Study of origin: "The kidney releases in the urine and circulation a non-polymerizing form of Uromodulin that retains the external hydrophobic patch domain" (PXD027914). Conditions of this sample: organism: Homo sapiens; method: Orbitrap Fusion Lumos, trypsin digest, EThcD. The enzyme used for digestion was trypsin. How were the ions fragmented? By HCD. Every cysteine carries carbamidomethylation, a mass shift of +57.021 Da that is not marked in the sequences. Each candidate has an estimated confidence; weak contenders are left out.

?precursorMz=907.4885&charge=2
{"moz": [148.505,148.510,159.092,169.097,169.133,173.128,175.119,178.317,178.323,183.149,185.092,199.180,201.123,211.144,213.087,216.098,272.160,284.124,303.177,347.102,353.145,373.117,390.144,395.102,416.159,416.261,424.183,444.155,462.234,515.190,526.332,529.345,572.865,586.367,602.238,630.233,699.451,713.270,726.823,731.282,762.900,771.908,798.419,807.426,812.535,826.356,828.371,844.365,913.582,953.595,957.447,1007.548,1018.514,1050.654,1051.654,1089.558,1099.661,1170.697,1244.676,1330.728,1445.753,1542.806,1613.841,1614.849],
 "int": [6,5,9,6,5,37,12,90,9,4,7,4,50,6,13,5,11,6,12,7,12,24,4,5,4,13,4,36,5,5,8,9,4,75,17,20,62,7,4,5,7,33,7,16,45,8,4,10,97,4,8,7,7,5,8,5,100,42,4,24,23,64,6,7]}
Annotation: 175.119 y1, 303.177 y2, 416.261 y3, 529.345 y4, 586.367 y5, 699.451 y6, 812.535 y7, 913.582 y8, 1099.661 y9, 1170.697 y10, 1330.728 y11, 1445.753 y12, 1542.806 y13, 771.908 y13^2+, 1613.841 y14, 807.426 y14^2+, 201.123 b2, 272.160 b3, 762.900 y13-H2O^2+, 798.419 y14-H2O^2+, 173.128 a2, 169.097 internal-AP, 185.092 internal-PD-CO, 213.087 internal-PD, 284.124 internal-APD, 347.102 internal-DCA, 373.117 internal-PDC, 444.155 internal-APDC, 630.233 internal-PDCAW, 731.282 internal-PDCAWT, 159.092 W immonium, 1614.849 y14 iso1
Match: SLAPDCAWTLLGLIQR [99%]
Molecular formula: C81H132N22O23S
Calculated monoisotopic mass: 1812.9556 Da
Matched intensity: 76%
Cleavages seen: 14 of 15
Neutral mass: 1812.962 Da
Residues the ladder does not order: S1-L2